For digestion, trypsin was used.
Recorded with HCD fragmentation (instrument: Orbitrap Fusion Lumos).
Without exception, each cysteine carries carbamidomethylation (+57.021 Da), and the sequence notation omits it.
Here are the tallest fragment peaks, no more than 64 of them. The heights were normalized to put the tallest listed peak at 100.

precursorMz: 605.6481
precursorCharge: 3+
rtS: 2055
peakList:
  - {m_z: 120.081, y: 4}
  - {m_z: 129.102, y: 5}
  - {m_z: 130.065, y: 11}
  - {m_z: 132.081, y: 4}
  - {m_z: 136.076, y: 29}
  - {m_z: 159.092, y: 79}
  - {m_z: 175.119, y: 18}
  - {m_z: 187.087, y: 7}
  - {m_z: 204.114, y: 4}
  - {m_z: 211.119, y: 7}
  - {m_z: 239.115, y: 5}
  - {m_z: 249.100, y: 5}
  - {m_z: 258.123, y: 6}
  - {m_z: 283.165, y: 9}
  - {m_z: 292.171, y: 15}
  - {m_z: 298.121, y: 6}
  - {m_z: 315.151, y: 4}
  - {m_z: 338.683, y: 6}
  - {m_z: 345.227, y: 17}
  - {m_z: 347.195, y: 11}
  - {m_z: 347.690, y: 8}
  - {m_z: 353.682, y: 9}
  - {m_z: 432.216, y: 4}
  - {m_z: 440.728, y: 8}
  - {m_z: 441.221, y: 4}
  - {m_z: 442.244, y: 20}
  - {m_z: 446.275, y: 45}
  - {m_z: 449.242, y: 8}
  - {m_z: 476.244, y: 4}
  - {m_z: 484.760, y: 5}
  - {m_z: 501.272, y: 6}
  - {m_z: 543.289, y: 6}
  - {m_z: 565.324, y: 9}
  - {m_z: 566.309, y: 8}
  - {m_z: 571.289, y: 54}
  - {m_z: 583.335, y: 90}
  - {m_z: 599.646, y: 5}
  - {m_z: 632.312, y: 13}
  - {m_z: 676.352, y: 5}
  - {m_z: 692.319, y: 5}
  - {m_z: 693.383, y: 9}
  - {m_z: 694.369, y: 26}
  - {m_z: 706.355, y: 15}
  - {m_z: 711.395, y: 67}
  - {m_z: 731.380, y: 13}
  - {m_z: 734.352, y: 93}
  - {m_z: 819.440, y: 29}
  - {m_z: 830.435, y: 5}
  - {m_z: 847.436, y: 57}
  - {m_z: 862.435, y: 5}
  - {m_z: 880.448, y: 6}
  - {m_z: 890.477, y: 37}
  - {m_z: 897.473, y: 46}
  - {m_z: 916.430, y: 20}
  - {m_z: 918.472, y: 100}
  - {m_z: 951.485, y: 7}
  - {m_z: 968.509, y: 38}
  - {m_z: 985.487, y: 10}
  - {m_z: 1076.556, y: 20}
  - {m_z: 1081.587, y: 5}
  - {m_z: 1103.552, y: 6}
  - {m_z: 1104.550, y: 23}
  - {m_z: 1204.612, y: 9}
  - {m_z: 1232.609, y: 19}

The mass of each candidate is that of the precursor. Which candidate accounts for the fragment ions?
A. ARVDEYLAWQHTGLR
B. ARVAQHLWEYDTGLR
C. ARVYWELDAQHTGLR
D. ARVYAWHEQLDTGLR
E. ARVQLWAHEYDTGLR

Which one? A, ARVDEYLAWQHTGLR. Matched ions (b and y): 18 for A, 3 for B, 11 for C, 4 for D and 3 for E.

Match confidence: firm, 99%
Assignments: Y immonium 136.08; W immonium 159.09; y1 175.12; b2-NH3 211.12; int. HT 239.12; int. AW 258.12; y5-H2O++ 283.17; y5++ 292.17; y3 345.23; y6-H2O++ 347.20; y6-NH3++ 347.69; y7-NH3++ 440.73; b4 442.24; y4 446.28; y7++ 449.24; y8-NH3++ 476.24; y8++ 484.76; a5 543.29; y5-H2O 565.32; y5-NH3 566.31; b5 571.29; y5 583.34; precursor-H2O+++ 599.65; y6-H2O 693.38; y6-NH3 694.37; a6 706.36; y6 711.40; b6 734.35; a7 819.44; b7 847.44; y7-NH3 880.45; a8 890.48; y7 897.47; b8 918.47; y8-NH3 951.49; y8 968.51; a9 1076.56; y9 1081.59; b9 1104.55; a10 1204.61; b10 1232.61